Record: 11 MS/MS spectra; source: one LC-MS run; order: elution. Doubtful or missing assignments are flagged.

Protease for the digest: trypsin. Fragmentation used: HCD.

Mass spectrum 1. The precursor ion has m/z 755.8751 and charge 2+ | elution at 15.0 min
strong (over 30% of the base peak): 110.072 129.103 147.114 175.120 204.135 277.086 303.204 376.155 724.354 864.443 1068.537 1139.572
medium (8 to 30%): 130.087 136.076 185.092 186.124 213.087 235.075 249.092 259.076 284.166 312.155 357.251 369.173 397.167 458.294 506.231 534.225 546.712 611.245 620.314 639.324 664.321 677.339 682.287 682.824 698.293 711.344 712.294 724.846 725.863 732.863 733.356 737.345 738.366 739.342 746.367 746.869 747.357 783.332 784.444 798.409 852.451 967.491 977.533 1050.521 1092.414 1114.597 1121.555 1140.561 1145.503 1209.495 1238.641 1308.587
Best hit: AMGHHITVISSSDR, probability 90%
Modified residues: none | Observed mass: 1509.736 Da
Peak identities: 110.072: imm H, 175.120: y1, 369.173: a4, 397.167: b4, 506.231: a5, 534.225: b5, 664.321: y6, 711.344: y13-H2O 2+, 746.367: y7-NH3, 746.869: prec-H2O 2+, 747.357: prec-NH3 2+, 864.443: y8, 977.533: y9, 1114.597: y10

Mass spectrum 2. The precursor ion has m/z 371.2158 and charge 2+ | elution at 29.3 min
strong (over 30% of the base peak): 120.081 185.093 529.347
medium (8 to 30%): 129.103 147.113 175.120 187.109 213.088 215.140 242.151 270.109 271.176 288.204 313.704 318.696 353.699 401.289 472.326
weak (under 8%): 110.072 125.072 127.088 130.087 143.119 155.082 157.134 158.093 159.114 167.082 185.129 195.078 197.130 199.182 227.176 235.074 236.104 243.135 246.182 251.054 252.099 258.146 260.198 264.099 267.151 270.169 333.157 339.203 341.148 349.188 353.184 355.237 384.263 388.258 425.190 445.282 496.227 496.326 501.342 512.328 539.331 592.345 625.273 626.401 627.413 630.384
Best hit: DPGALLR, probability 99%
Modified residues: none | Observed mass: 740.417 Da
Peak identities: 127.088: internal PG-CO, 155.082: internal PG, 157.134: internal AL-CO, 158.093: y1-NH3, 175.120: y1, 185.093: a2, 185.129: internal AL, 195.078: b2-H2O, 199.182: internal LL-CO, 213.088: b2, 227.176: internal LL, 242.151: internal GAL, 252.099: b3-H2O, 270.109: b3, 271.176: y2-NH3, 288.204: y2, 313.704: y6 2+, 339.203: internal PGAL, 341.148: b4, 355.237: internal GALL, 384.263: y3-NH3, 401.289: y3, 472.326: y4, 529.347: y5, 626.401: y6

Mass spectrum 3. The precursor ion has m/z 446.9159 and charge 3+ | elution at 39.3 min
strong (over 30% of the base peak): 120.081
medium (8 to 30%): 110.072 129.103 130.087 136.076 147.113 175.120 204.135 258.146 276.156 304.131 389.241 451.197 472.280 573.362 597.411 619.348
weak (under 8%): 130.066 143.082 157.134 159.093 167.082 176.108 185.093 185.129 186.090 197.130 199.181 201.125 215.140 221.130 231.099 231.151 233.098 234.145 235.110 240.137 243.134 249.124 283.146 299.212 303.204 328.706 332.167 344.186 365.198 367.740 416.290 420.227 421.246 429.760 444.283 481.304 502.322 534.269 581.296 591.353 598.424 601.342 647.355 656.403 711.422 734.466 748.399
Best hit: KTELFM(ox)ALIEK, probability 99%
Modified residues: oxidation on M6 | Observed mass: 1337.726 Da
Peak identities: 120.081: imm F, 129.103: y1-H2O, 130.066: y2-NH3 2+, 130.087: y1-NH3, 147.113: y1, 157.134: internal AL-CO, 185.129: internal AL, 215.140: internal EL-CO, 231.099: internal TE, 243.134: internal EL, 258.146: y2-H2O, 276.156: y2, 332.167: internal M(ox)AL, 344.186: internal TEL, 389.241: y3, 444.283: a4, 472.280: b4, 502.322: y4, 573.362: y5, 591.353: a5, 601.342: b5-H2O, 619.348: b5, 656.403: y6-CH4SO

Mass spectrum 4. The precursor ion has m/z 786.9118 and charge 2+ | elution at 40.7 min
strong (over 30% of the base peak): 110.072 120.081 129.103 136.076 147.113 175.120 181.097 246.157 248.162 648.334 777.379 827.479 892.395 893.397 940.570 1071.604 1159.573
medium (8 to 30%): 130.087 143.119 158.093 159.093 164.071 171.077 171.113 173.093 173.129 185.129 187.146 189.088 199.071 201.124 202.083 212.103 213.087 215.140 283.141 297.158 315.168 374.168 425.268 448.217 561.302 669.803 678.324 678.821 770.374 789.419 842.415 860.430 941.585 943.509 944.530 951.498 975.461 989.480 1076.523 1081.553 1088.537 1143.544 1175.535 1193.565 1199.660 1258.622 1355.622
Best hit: TSNAQMLPTNVQLR, probability 90%
Modified residues: none | Observed mass: 1571.809 Da
Peak identities: 158.093: y1-NH3, 171.077: b2-H2O, 175.120: y1, 189.088: b2, 374.168: b4, 827.479: y7, 940.570: y8, 1071.604: y9, 1199.660: y10

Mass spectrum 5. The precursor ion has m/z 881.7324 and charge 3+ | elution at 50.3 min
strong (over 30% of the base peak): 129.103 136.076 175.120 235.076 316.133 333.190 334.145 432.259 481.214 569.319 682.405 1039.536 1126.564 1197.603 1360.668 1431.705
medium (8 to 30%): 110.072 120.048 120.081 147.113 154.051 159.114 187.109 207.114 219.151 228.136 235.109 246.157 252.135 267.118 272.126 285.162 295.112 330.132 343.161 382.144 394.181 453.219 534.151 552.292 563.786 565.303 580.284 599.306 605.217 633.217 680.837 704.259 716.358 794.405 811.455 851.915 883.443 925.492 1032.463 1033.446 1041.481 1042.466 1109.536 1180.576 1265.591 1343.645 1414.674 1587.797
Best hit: VSM(ox)FVDDMDGVAYASNNEIHVSAR, probability 99%
Modified residues: oxidation on M3 | Observed mass: 2642.175 Da
Peak identities: 110.072: imm H, 120.081: imm F, 136.076: imm Y, 159.114: a2, 175.120: y1, 187.109: b2, 207.114: internal AY-CO, 228.136: internal GVA, 235.076: internal SM(ox), 235.109: internal AY, 246.157: y2, 267.118: internal M(ox)F-CO, 272.126: internal DGV, 285.162: y5 2+, 295.112: internal M(ox)F, 316.133: b3-H2O, 330.132: internal VDD, 333.190: y3, 334.145: b3, 343.161: internal DGVA, 382.144: internal SM(ox)F, 394.181: internal M(ox)FV, 432.259: y4, 453.219: a4, 481.214: b4, 552.292: y5-NH3, 563.786: y10 2+, 569.319: y5, 580.284: b5, 599.306: y11 2+, 680.837: y12 2+, 682.405: y6, 716.358: y13 2+, 794.405: y15 2+, 851.915: y16 2+, 925.492: y8, 1032.463: y19 2+, 1039.536: y9, 1109.536: y10-NH3, 1126.564: y10, 1180.576: y11-NH3, 1197.603: y11, 1343.645: y12-NH3, 1360.668: y12, 1414.674: y13-NH3, 1431.705: y13, 1587.797: y15

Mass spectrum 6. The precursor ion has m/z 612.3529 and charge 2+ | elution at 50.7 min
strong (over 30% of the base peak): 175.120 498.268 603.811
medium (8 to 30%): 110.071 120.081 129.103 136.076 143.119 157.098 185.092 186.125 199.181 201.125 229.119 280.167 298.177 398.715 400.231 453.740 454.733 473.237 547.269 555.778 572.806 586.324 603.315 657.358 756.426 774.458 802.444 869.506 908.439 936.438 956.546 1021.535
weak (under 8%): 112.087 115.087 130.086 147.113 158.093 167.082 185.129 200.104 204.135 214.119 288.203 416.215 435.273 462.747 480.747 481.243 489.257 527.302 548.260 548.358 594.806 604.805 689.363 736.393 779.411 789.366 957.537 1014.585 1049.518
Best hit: GIPSLVAIGPDGK, probability 99%
Modified residues: none | Observed mass: 1222.691 Da
Peak identities: 129.103: y1-H2O, 130.086: y1-NH3, 143.119: a2, 147.113: y1, 186.125: y2-H2O, 204.135: y2, 416.215: y4, 473.237: y5, 527.302: y11 2+, 586.324: y6, 657.358: y7, 756.426: y8, 869.506: y9, 956.546: y10

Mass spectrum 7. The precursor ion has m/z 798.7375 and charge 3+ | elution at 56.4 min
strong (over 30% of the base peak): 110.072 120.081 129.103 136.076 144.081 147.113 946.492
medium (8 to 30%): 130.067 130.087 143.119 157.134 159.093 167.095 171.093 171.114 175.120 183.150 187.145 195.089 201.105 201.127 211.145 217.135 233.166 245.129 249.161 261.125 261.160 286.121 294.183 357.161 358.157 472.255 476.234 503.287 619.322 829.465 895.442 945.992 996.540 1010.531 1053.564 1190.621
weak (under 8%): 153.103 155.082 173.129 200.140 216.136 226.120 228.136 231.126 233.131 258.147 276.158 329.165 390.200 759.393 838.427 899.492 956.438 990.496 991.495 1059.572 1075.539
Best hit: FPMGAPYIGGNIHGPPLGDLNEK, probability 90%
Modified residues: none | Observed mass: 2393.191 Da
Peak identities: 110.072: imm H, 120.081: imm F, 129.103: y1-H2O, 130.067: y2-NH3 2+, 130.087: y1-NH3, 136.076: imm Y, 147.113: y1, 217.135: a2, 226.120: internal GAP, 228.136: internal IGG, 245.129: b2, 258.147: y2-H2O, 276.158: y2, 286.121: internal PMG, 329.165: y6-H2O 2+, 357.161: internal PMGA, 358.157: b3-H2O, 390.200: y3, 503.287: y4, 759.393: y15 2+, 945.992: y18 2+, 946.492: y18 2+ isotope, 1075.539: y21 2+

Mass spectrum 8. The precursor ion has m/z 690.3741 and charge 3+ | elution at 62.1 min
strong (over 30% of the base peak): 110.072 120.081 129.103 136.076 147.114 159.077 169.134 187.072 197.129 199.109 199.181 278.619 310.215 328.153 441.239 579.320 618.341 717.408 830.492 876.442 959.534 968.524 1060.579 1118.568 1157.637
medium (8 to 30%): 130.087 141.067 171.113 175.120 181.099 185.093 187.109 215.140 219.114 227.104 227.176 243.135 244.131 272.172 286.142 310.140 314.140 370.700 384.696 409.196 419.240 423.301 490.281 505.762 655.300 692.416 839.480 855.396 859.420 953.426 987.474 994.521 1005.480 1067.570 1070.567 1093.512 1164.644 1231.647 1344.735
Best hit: GEVSGVPVILIEPSNHFFK, probability 90%
Modified residues: none | Observed mass: 2068.100 Da
Peak identities: 110.072: imm H, 120.081: imm F, 129.103: y1-H2O, 130.087: y1-NH3, 147.114: y1, 159.077: a2, 187.072: b2, 244.131: internal VSG, 286.142: b3, 310.215: internal PVI, 423.301: internal PVIL, 859.420: y7-NH3, 876.442: y7, 987.474: y8-H2O, 1005.480: y8, 1118.568: y9, 1231.647: y10, 1344.735: y11

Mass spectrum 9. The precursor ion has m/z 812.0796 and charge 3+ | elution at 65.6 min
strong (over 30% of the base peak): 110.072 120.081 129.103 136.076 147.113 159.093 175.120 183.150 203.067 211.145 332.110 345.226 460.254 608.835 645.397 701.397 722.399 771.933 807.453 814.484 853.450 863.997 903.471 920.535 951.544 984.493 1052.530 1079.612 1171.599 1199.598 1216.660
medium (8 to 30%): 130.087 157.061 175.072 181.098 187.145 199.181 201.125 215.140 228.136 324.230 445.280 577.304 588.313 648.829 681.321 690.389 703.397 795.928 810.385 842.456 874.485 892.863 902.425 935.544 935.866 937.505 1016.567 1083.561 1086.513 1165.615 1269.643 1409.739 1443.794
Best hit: KGYEVLYMVDAIDEYSIGQLK, probability 99%
Modified residues: none | Observed mass: 2433.217 Da
Peak identities: 129.103: y1-H2O, 130.087: y1-NH3, 136.076: imm Y, 147.113: y1, 445.280: y4, 460.254: y8-H2O 2+, 577.304: b5, 645.397: y6, 690.389: b6, 853.450: b7, 937.505: y8, 984.493: b8, 1052.530: y9, 1083.561: b9, 1165.615: y10

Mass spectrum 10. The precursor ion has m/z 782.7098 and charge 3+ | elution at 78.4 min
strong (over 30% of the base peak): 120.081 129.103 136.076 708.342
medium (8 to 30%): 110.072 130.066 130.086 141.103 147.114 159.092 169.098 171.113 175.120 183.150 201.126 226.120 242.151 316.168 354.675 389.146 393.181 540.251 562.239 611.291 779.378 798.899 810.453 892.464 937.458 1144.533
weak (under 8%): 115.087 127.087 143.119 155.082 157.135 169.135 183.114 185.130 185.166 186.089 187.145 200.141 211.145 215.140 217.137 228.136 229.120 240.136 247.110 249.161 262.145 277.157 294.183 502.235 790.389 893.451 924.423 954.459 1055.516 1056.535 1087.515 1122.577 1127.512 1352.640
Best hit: (pyro)-QYNLDNKLDGFYIAPAFMDK, probability 99%
Modified residues: cyclisation to pyroglutamate on the N-terminus | Observed mass: 2345.108 Da
Peak identities: 120.081: imm F, 129.103: y1-H2O, 130.086: y1-NH3, 136.076: imm Y, 141.103: internal AP-CO, 147.114: y1, 157.135: internal IA-CO, 169.098: internal AP, 185.130: internal IA, 200.141: internal NL-CO, 201.126: internal LD-CO, 228.136: internal NL, 229.120: internal LD, 240.136: internal APA, 247.110: a2, 249.161: internal YI-CO, 262.145: y2, 277.157: internal YI, 316.168: internal PAF, 354.675: y6 2+, 389.146: b3, 393.181: y3, 502.235: b4, 540.251: y4, 562.239: internal PAFMD, 611.291: y5, 708.342: y6, 779.378: y7, 892.464: y8, 954.459: b8-H2O, 1055.516: y9, 1087.515: b9, 1127.512: b10-NH3, 1144.533: b10

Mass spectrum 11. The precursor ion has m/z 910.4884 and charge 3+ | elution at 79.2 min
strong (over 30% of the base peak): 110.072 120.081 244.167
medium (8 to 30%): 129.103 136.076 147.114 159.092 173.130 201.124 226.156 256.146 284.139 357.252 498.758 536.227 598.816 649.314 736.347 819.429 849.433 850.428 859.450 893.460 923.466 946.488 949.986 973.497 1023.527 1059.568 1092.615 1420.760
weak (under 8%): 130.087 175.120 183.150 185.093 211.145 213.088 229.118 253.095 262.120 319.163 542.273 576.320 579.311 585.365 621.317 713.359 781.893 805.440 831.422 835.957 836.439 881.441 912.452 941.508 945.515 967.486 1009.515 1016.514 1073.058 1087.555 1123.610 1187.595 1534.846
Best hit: LSPWHDIPLHLGDGVFNFVVEIPK, probability 50% or ISPWHDIPLHLGDGVFNFVVEIPK, probability 50%
Observed mass: 2728.443 Da
Peak identities for the first candidate: 110.072: imm H, 120.081: imm F, 129.103: y1-H2O, 130.087: y1-NH3, 147.114: y1, 159.092: imm W, 173.130: a2, 183.150: internal IP-CO, 185.093: internal SP, 201.124: b2, 211.145: internal IP, 226.156: y2-H2O, 229.118: internal DI, 244.167: y2, 253.095: internal HD, 256.146: internal PW-CO, 262.120: internal FN, 284.139: internal PW, 357.252: y3, 536.227: internal PWHD, 585.365: y5, 598.816: b10 2+, 621.317: b5, 649.314: internal PWHDI, 736.347: b6, 819.429: b15 2+, 831.422: b7-H2O, 835.957: y15 2+, 849.433: b7, 946.488: b8, 949.986: b17 2+, 1023.527: b18 2+, 1059.568: b9, 1073.058: b19 2+, 1092.615: y9, 1123.610: y20 2+, 1420.760: y13